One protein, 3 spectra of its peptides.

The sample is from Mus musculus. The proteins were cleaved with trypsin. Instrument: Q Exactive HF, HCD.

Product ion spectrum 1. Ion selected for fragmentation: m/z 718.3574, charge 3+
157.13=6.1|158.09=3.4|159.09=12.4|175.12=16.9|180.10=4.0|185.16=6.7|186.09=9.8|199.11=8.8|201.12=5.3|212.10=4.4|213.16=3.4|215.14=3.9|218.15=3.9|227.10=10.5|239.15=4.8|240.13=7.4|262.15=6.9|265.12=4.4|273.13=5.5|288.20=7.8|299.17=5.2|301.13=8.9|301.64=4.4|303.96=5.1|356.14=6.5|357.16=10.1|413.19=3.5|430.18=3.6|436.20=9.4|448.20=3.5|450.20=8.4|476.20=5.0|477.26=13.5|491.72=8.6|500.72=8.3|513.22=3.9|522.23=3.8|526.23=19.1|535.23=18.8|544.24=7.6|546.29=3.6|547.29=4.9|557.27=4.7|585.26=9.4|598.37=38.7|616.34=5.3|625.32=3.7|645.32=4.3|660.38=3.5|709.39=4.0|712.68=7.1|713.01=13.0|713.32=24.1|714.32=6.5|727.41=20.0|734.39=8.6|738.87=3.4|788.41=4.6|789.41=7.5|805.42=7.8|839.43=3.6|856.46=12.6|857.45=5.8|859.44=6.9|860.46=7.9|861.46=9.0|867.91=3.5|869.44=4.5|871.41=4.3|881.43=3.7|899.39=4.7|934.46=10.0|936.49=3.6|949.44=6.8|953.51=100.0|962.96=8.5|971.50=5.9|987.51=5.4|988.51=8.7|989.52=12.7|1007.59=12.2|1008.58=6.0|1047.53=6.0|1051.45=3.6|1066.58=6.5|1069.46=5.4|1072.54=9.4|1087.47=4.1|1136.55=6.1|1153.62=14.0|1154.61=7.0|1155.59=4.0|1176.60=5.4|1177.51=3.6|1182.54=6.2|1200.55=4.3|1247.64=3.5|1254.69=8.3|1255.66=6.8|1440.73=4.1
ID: HYFHQWTSLPEEPNVIR (high, 99%)
Peak annotations: y1-NH3 at 158.09, imm(W) at 159.09, y1 at 175.12, int(VI-CO) at 185.16, int(PE-CO) at 199.11, int(SL) at 201.12, int(PN) at 212.10, int(VI) at 213.16, int(PE) at 227.10, a2 at 273.13, y2 at 288.20, b2 at 301.13, int(PEE) at 356.14, b5^2 at 357.16, int(FHQ) at 413.19, b3-H2O at 430.18, b3 at 448.20, b6^2 at 450.20, y8^2 at 477.26, b7-H2O^2 at 491.72, b7^2 at 500.72, b8-H2O^2 at 535.23, b8^2 at 544.24, a4 at 557.27, b4 at 585.26, y5 at 598.37, y6-H2O at 709.39, p-NH3^3 at 712.68, p-NH3^3+i at 713.01, b5 at 713.32, y6 at 727.41, y7-NH3 at 839.43, y7 at 856.46, b6 at 899.39, y8-NH3 at 936.49, y8 at 953.51, y9 at 1066.58, b8-H2O at 1069.46, b8 at 1087.47, y10 at 1153.62, b9-H2O at 1182.54, b9 at 1200.55, y11 at 1254.69, y12 at 1440.73
Likely also present: ANLM(+15.99)QAEIEELR [z=2] - b2 at 186.09, b3 at 299.17, y4 at 546.29, y6 at 788.41, y8 at 987.51, y10 at 1247.64

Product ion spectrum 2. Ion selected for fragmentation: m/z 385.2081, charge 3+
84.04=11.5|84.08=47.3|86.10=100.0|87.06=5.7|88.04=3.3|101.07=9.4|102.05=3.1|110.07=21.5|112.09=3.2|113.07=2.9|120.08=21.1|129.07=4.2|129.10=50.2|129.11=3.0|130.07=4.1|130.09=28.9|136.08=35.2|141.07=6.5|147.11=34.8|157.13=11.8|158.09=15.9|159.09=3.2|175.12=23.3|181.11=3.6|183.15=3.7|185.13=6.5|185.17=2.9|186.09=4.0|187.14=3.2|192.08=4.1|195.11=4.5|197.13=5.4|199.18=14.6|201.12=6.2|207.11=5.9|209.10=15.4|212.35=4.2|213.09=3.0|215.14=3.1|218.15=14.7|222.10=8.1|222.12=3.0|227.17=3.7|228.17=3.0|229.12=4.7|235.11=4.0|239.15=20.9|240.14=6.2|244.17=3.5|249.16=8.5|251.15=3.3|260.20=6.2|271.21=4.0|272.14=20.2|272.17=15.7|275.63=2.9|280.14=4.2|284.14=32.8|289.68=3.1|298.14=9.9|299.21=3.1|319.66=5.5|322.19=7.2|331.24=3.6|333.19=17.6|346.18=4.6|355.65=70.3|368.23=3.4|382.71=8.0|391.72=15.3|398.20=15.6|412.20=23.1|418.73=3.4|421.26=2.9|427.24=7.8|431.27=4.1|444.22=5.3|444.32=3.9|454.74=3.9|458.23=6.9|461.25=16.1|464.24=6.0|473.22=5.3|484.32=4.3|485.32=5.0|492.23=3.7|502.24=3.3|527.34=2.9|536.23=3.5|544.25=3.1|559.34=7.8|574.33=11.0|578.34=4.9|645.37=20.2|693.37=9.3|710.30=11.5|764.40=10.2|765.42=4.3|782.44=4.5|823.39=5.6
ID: RDWHDLIAK (high, 99%)
Peak annotations: imm(K-NH3) at 84.08, imm(L/I) at 86.10, imm(D) at 88.04, imm(H) at 110.07, imm(R-NH3) at 112.09, y1-H2O at 129.10, a1 at 129.11, y1-NH3 at 130.09, y1 at 147.11, imm(W) at 159.09, y2-NH3 at 201.12, y2 at 218.15, b2 at 272.14, b4^2 at 298.14, y3 at 331.24, b5^2 at 355.65, b6^2 at 412.20, y4 at 444.32, y5 at 559.34, b5 at 710.30, b6 at 823.39
Likely also present: NALAHALQSAR [z=3] - y1 at 175.12, b2 at 186.09, y3 at 333.19, y4 at 461.25, y5 at 574.33, y6 at 645.37

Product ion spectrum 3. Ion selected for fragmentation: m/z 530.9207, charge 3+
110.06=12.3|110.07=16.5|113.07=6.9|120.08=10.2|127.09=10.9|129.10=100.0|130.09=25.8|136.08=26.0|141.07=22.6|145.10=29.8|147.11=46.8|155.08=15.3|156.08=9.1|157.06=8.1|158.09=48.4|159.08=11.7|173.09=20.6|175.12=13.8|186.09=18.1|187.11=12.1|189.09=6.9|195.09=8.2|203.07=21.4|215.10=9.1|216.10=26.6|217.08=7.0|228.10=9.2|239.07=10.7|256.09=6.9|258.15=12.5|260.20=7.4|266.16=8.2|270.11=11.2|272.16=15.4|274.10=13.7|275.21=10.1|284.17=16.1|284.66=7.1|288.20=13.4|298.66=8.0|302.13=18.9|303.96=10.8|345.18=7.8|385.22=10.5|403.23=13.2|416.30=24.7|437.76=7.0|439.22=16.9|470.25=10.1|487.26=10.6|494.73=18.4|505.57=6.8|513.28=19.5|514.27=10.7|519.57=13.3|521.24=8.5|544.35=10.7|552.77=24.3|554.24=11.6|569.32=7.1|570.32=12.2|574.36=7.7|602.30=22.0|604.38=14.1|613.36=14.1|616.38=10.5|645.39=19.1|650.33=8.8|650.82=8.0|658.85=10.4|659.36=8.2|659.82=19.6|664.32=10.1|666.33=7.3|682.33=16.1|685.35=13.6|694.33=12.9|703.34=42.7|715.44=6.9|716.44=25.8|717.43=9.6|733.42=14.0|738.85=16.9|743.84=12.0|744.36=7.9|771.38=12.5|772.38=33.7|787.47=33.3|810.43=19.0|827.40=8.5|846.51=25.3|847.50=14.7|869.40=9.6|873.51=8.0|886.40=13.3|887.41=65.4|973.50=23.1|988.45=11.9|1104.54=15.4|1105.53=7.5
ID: NASDVMYKKDYEK (high, 99%)
Peak annotations: y1-H2O at 129.10, y1-NH3 at 130.09, imm(Y) at 136.08, y1 at 147.11, a2 at 158.09, b2 at 186.09, b3-NH3 at 256.09, y2-H2O at 258.15, int(ASD) at 274.10, int(SDV) at 302.13, y3 at 439.22, y7^2 at 487.26, y8^2 at 552.77, y4 at 554.24, y9^2 at 602.30, y10-H2O^2 at 650.82, y10^2 at 659.82, y5-H2O at 664.32, y5 at 682.33, y11-H2O^2 at 694.33, y11^2 at 703.34, y12^2 at 738.85, y6 at 810.43, y7 at 973.50, y8 at 1104.54
Likely also present: ATDSDVWHK [z=2] - b2 at 173.09, y2 at 284.17, y3 at 470.25, y4 at 569.32, y6 at 771.38, y7 at 886.40

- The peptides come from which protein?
  Nebulin (Neb, A0A571BF58).